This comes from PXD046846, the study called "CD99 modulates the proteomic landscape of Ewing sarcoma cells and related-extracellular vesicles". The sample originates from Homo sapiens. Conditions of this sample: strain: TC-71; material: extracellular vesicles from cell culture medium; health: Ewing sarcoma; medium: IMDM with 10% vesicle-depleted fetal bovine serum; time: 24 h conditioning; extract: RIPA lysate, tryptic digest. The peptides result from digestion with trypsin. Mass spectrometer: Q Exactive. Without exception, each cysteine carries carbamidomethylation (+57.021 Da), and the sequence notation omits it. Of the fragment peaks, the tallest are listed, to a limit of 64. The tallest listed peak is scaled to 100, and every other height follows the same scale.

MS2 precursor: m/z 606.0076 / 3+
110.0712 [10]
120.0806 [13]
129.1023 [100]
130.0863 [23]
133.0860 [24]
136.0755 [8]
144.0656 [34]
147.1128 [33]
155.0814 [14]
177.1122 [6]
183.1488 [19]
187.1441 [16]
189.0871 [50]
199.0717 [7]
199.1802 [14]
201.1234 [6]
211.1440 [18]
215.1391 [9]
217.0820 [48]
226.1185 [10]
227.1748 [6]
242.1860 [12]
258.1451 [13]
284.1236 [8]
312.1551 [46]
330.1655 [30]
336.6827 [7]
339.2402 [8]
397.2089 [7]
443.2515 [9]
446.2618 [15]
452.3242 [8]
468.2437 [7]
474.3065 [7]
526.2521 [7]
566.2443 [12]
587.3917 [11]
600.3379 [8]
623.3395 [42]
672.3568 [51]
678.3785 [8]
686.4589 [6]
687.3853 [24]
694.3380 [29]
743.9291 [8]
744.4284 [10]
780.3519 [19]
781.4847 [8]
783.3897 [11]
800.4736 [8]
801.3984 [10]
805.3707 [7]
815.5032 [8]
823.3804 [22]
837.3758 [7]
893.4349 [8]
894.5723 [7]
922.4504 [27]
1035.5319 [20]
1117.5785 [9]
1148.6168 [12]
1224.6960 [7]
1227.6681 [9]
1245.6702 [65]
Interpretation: DTIIKPLLVEPEGLEK with a sodium ion in place of a proton (+21.982 Da); the site is not settled
Certainty: 90%
Source protein: Alpha-2-macroglobulin (A2M, Q7SIH1) | Neutral mass: 1815.001 Da
Peak identities:
m/z 129.1023: y1-H2O
m/z 130.0863: y1-NH3
m/z 147.1128: y1
m/z 183.1488: int(PL-CO)
m/z 187.1441: int(TI-CO)
m/z 189.0871: a2
m/z 199.0717: b2-H2O
m/z 199.1802: int(II-CO)
m/z 211.1440: int(PL)
m/z 215.1391: int(TI)
m/z 217.0820: b2
m/z 227.1748: int(II)
m/z 242.1860: int(IK)
m/z 258.1451: y2-H2O
m/z 284.1236: int(PEG)
m/z 312.1551: b3-H2O
m/z 330.1655: b3
m/z 336.6827: y6^2
m/z 339.2402: int(IKP)
m/z 397.2089: int(PEGL)
m/z 443.2515: b4
m/z 446.2618: y4
m/z 452.3242: int(IIKP)
m/z 526.2521: int(PEGLE)
m/z 600.3379: prec-NH3^3
m/z 623.3395: y11^2
m/z 672.3568: y6
m/z 678.3785: y12-H2O^2
m/z 687.3853: y12^2
m/z 743.9291: y13^2
m/z 744.4284: y13^2 13C
m/z 781.4847: b7
m/z 800.4736: y14^2
m/z 805.3707: y7-H2O
m/z 823.3804: y7
m/z 894.5723: b8
m/z 922.4504: y8
m/z 1035.5319: y9
m/z 1148.6168: y10
m/z 1224.6960: b11-NH3
m/z 1227.6681: y11-H2O
m/z 1245.6702: y11